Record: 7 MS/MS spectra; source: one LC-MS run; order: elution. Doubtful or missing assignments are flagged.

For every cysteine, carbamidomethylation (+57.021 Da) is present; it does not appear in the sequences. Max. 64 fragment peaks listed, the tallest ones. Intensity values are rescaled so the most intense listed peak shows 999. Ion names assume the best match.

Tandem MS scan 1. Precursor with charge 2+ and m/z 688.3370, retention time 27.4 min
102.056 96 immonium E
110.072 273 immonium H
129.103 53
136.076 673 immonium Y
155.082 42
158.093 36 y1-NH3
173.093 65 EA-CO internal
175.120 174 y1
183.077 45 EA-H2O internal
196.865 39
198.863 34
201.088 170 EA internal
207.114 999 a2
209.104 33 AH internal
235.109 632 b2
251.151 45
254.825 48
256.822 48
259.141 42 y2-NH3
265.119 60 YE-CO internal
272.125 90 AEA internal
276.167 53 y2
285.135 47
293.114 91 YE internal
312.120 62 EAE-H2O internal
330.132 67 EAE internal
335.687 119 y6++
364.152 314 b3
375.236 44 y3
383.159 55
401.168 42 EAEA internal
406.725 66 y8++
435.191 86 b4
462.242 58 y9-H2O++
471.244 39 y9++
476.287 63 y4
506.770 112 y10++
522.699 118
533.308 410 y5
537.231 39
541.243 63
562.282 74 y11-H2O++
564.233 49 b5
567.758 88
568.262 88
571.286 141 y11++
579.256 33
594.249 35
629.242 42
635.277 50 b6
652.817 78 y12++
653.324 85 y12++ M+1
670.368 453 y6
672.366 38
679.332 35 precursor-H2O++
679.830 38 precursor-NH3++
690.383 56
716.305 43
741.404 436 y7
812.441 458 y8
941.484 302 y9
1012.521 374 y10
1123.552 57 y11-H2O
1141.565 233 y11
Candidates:
#1 AYEAEAAHGTVTR	99%

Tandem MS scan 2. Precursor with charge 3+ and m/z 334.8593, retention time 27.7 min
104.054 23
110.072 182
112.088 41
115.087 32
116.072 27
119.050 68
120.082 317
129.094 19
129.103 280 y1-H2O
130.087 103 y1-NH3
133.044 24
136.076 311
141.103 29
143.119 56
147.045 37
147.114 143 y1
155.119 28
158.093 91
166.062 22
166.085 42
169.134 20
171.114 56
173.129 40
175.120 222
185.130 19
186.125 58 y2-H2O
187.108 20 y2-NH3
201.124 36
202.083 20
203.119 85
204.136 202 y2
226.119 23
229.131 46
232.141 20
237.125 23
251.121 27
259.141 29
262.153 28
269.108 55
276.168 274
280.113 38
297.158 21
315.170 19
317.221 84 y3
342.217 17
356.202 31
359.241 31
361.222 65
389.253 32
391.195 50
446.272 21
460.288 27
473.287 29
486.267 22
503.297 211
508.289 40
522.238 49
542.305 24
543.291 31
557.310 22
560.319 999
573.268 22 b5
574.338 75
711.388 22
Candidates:
#1 TKDNNLLGK	70%

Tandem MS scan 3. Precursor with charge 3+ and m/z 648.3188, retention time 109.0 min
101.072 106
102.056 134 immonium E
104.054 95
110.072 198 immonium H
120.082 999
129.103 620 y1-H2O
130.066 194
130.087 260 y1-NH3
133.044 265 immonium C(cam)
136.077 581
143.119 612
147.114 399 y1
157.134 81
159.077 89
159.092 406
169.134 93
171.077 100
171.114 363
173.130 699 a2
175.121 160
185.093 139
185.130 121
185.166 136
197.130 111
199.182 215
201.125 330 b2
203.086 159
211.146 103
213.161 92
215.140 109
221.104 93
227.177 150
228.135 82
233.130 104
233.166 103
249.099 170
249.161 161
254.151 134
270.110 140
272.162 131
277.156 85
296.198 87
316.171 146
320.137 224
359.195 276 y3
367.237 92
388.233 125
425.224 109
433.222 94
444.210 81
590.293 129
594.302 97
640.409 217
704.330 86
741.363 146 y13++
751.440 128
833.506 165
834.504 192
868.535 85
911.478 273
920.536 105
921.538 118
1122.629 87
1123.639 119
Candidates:
#1 SLCTSINEVICHGIPDK	30%

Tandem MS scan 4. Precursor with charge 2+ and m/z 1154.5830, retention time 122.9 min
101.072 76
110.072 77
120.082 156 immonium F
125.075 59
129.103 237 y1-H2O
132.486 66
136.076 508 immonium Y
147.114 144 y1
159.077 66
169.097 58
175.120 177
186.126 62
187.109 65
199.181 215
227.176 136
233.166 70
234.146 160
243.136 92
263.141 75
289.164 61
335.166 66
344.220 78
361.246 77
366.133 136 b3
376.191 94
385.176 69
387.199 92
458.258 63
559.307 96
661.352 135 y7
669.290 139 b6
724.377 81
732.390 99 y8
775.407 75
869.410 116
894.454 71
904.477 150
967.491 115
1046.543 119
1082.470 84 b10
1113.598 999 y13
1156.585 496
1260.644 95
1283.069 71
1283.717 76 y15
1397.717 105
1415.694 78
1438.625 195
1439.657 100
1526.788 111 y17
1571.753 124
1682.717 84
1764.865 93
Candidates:
#1 SDYVGFIENGIPGGGIATGAEGVK	90%

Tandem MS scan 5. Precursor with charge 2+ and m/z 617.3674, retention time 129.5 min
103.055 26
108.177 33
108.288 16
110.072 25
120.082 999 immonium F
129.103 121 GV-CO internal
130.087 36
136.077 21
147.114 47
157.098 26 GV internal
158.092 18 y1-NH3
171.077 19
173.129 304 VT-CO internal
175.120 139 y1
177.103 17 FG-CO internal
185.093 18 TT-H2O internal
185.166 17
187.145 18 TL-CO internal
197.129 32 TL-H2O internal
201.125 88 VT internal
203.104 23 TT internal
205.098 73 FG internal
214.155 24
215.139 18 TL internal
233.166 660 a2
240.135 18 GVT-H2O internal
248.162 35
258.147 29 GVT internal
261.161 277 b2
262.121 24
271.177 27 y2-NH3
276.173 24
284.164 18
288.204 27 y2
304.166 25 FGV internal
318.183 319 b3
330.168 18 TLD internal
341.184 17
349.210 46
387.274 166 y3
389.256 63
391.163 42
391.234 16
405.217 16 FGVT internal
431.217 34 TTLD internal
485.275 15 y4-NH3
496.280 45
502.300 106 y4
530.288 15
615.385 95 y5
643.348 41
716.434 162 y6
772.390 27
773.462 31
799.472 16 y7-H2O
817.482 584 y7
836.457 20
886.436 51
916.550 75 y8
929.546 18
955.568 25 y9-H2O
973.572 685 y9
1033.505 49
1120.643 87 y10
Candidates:
#1 LFGVTTLDVLR	98%

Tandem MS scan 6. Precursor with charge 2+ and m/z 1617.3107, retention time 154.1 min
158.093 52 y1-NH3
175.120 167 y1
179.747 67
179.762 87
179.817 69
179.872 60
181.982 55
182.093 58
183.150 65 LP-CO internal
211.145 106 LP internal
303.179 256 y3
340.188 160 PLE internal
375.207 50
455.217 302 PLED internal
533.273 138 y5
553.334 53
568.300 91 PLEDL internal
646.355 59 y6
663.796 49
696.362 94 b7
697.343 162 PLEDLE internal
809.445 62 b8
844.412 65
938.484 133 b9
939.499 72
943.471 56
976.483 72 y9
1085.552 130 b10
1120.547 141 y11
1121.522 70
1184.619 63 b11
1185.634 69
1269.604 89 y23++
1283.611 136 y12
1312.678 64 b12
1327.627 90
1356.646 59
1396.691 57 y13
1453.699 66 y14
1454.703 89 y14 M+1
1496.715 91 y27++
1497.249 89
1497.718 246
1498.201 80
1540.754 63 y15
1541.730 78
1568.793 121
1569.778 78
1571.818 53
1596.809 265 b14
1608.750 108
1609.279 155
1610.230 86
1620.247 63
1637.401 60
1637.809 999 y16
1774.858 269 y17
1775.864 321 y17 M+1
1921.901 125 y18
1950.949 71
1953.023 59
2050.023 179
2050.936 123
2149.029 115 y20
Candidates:
#1 AGLPLEDLEFVQFHPSGIYGSGCLITEGAR	99%

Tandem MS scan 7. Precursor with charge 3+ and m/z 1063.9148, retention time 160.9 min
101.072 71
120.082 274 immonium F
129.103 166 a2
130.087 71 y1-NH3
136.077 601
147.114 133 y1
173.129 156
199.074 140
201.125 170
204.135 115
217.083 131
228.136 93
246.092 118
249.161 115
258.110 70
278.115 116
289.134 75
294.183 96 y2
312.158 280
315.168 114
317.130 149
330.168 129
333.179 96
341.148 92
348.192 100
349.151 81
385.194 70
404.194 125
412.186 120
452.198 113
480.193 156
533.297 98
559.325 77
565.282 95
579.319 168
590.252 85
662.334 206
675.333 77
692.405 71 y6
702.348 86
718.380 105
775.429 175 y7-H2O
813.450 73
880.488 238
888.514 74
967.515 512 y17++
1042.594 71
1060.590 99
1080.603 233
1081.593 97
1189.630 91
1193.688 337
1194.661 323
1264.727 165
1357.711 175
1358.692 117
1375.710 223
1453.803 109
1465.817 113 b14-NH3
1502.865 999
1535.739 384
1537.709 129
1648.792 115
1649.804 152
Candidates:
#1 VGFSLNIIEPSVLLLADDTRENTEAVVFK	55%
Likely interfering peptide: GMGAYICGEETALIESIEGK/2 at m/z 1064.51, with 204.135: y2, 246.092: b3, 317.130: b4, 333.179: y3, 480.193: b5, 533.297: y5, 662.334: y6, 1060.590: y10, 1189.630: y11

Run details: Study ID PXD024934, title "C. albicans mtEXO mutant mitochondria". Species sampled: Candida albicans. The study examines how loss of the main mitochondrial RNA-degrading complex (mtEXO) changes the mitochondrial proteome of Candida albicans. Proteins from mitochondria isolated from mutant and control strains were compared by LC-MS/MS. Proteins were subjected to digestion with trypsin. Instrument: LTQ Orbitrap Elite; fragmentation: HCD.